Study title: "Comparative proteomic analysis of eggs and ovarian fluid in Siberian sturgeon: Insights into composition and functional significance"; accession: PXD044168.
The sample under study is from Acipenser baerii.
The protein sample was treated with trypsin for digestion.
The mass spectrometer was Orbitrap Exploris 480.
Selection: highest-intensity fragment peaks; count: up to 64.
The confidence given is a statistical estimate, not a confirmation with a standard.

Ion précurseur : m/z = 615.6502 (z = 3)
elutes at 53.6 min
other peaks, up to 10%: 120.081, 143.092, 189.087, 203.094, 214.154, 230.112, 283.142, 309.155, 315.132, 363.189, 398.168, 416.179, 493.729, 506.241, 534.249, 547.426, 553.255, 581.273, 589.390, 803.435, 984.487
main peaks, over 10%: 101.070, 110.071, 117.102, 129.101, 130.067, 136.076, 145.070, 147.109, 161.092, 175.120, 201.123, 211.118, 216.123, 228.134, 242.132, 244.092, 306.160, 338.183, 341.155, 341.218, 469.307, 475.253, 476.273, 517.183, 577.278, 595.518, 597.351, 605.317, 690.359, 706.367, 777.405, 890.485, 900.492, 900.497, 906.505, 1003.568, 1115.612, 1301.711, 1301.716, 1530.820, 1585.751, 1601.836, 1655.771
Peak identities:
- y1, 175.120
- y2, 306.160
- y4, 506.241
- y5, 577.278
- y6, 690.359
- y7, 803.435
- y8, 900.497
- y10, 1115.612
- y11, 1301.711
- y13, 1530.820
- y14, 1601.836
- b3, 244.092
- b4, 315.132
- b5, 416.179
- y2-17^2, 145.070
- y12-18^2, 706.367
- b5-18, 398.168
- immonium Q, 101.070
Likeliest peptide: DGAATQWSKPLLAAEMR (prob. 99%)
Mods: none | Calculated monoisotopic mass: 1843.9251 Da | Mass error: +2.0 ppm | Share of listed intensity explained: 30% | Protein: Guanylate cyclase (EOD39_8564, A0A662YZ26) | Measured neutral mass: 1843.929 Da | Residues the ladder does not order: D1-A3, S8-K9, A14-E15